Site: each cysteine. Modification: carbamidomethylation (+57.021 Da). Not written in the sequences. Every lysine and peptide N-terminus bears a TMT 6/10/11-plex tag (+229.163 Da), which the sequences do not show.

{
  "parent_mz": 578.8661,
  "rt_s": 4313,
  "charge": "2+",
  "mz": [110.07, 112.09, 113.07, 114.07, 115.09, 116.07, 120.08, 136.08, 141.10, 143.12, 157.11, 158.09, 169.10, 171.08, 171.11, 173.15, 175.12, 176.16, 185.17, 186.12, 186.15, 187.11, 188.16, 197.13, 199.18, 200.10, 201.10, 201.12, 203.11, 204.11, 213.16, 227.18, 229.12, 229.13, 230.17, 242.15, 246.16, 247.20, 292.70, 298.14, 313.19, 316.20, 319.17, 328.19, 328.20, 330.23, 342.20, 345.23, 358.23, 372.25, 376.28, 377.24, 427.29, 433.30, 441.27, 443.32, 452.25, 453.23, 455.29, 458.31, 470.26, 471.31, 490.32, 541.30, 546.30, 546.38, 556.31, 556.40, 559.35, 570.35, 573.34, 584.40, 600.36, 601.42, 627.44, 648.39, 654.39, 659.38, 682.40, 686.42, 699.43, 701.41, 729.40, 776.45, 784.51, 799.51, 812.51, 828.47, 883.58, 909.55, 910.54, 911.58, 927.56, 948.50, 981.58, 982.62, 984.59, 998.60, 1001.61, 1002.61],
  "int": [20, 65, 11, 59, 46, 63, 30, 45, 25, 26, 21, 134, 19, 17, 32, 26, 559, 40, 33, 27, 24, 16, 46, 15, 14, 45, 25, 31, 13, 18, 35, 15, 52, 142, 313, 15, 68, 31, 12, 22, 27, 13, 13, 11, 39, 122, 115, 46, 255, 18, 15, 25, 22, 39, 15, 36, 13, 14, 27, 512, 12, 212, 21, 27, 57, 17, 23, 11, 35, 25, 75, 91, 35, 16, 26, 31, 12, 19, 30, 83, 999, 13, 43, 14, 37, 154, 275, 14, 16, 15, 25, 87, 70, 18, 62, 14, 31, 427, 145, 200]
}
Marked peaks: imm. R-17 (112.09) | internal VA-28 (143.12) | y1-18 (157.11) | y1-17 (158.09) | internal VA (171.11) | y1 (175.12) | internal IV-28 (185.17) | internal LL-28 (199.18) | internal LD-28 (201.12) | internal IV (213.16) | internal LL (227.18) | internal LD (229.12) | y2-17 (229.13) | tag ion (230.17) | y2 (246.16) | internal DIV (328.19) | y3-17 (328.20) | a1 (330.23) | internal LLD (342.20) | y3 (345.23) | b1 (358.23) | internal LDIV (441.27) | a2 (443.32) | internal LLDI (455.29) | y4 (458.31) | b2 (471.31) | y5-17 (556.31) | a3 (556.40) | parent-17(2+) (570.35) | y5 (573.34) | b3 (584.40) | b4-17 (682.40) | y6 (686.42) | b4 (699.43) | a5 (784.51) | y7 (799.51) | b5 (812.51) | a6 (883.58) | b6 (911.58) | b7 (982.62)
Proposed peptide: QLLDIVAR, probability 0.99
Modified residues: only the fixed ones | Monoisotopic mass: 1155.7178 Da | Precursor mass error: -0.2 ppm | Explained intensity: 68% | Protein's organism: Drosophila melanogaster | Neutral mass: 1155.718 Da | Stretches of unproven order: none

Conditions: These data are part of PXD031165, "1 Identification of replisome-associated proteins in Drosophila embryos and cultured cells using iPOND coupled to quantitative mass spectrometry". Sample from Drosophila melanogaster. Proteolysis was carried out with trypsin. Method used for fragmentation: HCD.